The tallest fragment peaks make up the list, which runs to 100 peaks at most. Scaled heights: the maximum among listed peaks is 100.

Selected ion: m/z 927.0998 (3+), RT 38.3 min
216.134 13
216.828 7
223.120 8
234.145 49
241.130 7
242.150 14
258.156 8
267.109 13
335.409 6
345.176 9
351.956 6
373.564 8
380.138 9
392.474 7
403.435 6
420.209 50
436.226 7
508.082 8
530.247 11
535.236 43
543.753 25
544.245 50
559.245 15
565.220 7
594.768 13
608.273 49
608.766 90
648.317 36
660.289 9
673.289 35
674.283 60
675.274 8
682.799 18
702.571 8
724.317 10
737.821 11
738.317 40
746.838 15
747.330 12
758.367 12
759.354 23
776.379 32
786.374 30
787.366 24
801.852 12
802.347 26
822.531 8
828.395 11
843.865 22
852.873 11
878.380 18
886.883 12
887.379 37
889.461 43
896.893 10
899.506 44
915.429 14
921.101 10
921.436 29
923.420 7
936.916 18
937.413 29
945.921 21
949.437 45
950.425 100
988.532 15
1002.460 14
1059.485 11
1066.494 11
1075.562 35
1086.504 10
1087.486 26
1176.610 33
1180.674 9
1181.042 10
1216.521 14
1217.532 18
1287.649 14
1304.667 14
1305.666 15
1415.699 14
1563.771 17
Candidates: {"TREGN[Deamidated]DLYHEMQQTSVIQLDGESK": 0.85}
Formula: C115H183N33O45S | Intensity explained: 70% | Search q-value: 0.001 | From protein: ATP synthase subunit beta (CTHT_0006240, G0RYC9) | Protein positions: 233-256 | Measured neutral mass: 2778.278 Da | Stretches of unproven order: T1-R2, E3-N5, M11-Q12, G21-E22, S23-K24
Marked peaks: y(2)-H2O = 216.134; y(2) = 234.145; b(2)-NH3 = 241.130; internal IQ = 242.150; b(2) = 258.156; internal HE = 267.109; y(3)-H2O = 345.176; y(4) = 420.209; y(8)-H2O++ = 436.226; y(5) = 535.236; b(9)++ = 544.245; b(5) = 559.245; b(10)++ = 608.766; y(6) = 648.317; b(6) = 674.283; b(12)++ = 738.317; y(7)-H2O = 758.367; y(7)-NH3 = 759.354; y(7) = 776.379; b(7) = 787.366; b(13)++ = 802.347; b(14)-H2O++ = 843.865; b(14)++ = 852.873; b(15)-H2O++ = 887.379; y(8) = 889.461; y(16)++ = 915.429; prec-H2O+++ = 921.101; prec-NH3+++ = 921.436; b(16)-H2O++ = 936.916; b(16)-NH3++ = 937.413; b(16)++ = 945.921; b(8) = 950.425; y(9) = 988.532; b(17)++ = 1002.460; a(9) = 1059.485; b(18)++ = 1066.494; y(10) = 1075.562; b(9) = 1087.486; y(11) = 1176.610; b(10) = 1216.521; b(10) isotope = 1217.532; y(12)-NH3 = 1287.649; y(12) = 1304.667; y(12) isotope = 1305.666; y(13)-NH3 = 1415.699; y(14) = 1563.771

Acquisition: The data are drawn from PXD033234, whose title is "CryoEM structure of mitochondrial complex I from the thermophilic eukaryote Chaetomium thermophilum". Organism of origin: Thermochaetoides thermophila. Cleavage enzyme: trypsin. These are HCD spectra acquired on Orbitrap Fusion Lumos.